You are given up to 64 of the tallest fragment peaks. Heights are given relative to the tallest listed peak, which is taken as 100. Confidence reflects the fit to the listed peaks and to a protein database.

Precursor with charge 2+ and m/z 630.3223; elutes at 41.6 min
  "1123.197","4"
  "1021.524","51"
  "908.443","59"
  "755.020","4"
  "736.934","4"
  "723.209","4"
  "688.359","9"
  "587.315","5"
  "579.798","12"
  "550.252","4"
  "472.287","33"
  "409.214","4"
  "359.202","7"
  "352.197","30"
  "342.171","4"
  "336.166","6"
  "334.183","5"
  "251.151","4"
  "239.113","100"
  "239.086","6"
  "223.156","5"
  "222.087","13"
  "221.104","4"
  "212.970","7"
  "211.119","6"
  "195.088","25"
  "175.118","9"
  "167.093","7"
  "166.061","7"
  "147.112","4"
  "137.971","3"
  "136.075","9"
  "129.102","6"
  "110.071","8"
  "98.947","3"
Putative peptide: THIGYTDLPSR
Match confidence: 99%
Other contenders: none in contention
Modified residues: none
Chemical formula: C55H86N16O18
Precursor mass error: -0.4 ppm
Intensity explained: 78%
Protein: NAD(P) transhydrogenase, mitochondrial (NNT, P11024)
Order taken from the database: P9-S10
Assigned peaks: 239.113 is b(2), 908.443 is y(8), 1021.524 is y(9), 472.287 is y(4), 352.197 is b(3), 579.798 is y(10) 2+, 136.075 is imm(Y), 688.359 is y(6), 175.118 is y(1), 110.071 is imm(H), 359.202 is y(3), 211.119 is a(2), 336.166 is y(6)-NH3 2+, 223.156 is int. HI-CO, 587.315 is y(5), 334.183 is b(3)-H2O, 251.151 is int. HI, 409.214 is b(4), 221.104 is b(2)-H2O, 342.171 is y(3)-NH3

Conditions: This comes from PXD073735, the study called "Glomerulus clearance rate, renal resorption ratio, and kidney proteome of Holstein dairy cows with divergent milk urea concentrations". The sample material stems from Bos taurus. Recorded for this sample: strain: German Holstein; material: kidney cortex and medulla; medium: total mixed ration, 15% crude protein. Protein cleavage by trypsin. Acquisition instrument: Q Exactive HF.